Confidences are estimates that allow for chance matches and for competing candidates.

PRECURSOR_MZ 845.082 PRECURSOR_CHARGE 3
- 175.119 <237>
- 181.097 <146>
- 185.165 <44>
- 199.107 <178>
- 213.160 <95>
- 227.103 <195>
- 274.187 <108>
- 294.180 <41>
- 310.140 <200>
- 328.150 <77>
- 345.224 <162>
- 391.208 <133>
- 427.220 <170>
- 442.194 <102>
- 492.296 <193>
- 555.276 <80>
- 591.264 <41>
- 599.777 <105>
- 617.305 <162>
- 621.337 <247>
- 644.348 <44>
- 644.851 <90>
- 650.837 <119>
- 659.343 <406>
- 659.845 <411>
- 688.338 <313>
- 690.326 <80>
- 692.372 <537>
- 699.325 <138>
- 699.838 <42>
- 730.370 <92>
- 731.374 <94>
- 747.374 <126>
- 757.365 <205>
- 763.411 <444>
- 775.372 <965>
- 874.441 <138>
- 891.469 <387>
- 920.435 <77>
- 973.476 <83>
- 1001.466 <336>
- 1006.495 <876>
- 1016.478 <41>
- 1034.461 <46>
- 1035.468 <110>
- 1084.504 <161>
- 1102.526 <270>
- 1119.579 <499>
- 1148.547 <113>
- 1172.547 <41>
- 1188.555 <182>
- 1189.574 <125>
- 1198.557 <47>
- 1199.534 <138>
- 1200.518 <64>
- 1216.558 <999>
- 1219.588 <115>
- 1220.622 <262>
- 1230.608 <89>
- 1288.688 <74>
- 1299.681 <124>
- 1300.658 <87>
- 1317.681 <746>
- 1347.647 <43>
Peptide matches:
1. RYAPEASPETNPTLDQAAEFAVR - 99%
Elemental formula: C110H169N31O38 | Monoisotopic mass: 2532.2245 Da | Intensity explained: 85% | Cleavages seen: 18 of 22 | Protein match: Lysine--tRNA ligase (lysS, A1B1N2) | Observed mass: 2532.224 Da | Stretches of unproven order: R1-A3, P4-E5, P8-E9
Ions assigned:
m/z 175.119: y1
m/z 181.097: internal PT-H2O
m/z 199.107: internal PT
m/z 227.103: internal PE
m/z 274.187: y2
m/z 310.140: internal PET-H2O
m/z 328.150: internal PET
m/z 345.224: y3
m/z 391.208: b3
m/z 427.220: internal PTLD
m/z 442.194: internal PETN
m/z 492.296: y4
m/z 555.276: internal PTLDQ
m/z 599.777: b11-H2O^2
m/z 617.305: b5
m/z 621.337: y5
m/z 659.343: y12^2
m/z 659.845: y12^2 iso1
m/z 688.338: b6
m/z 692.372: y6
m/z 699.325: b13-NH3^2
m/z 747.374: a7
m/z 757.365: b7-H2O
m/z 763.411: y7
m/z 775.372: b7
m/z 874.441: y8-NH3
m/z 891.469: y8
m/z 973.476: a9
m/z 1001.466: b9
m/z 1006.495: y9
m/z 1084.504: b10-H2O
m/z 1102.526: b10
m/z 1119.579: y10
m/z 1198.557: b11-H2O
m/z 1199.534: b11-NH3
m/z 1216.558: b11
m/z 1220.622: y11
m/z 1300.658: y12-NH3
m/z 1317.681: y12

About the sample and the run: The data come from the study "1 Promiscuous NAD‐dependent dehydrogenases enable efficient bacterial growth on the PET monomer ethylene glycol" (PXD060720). This sample is of Paracoccus denitrificans SD1 origin. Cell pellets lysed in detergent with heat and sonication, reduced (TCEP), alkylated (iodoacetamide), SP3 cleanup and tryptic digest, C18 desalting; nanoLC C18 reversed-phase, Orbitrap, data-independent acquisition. Conditions of this sample: material: cells. The proteins were cleaved with trypsin. Run on Orbitrap Exploris 480, fragmented with HCD.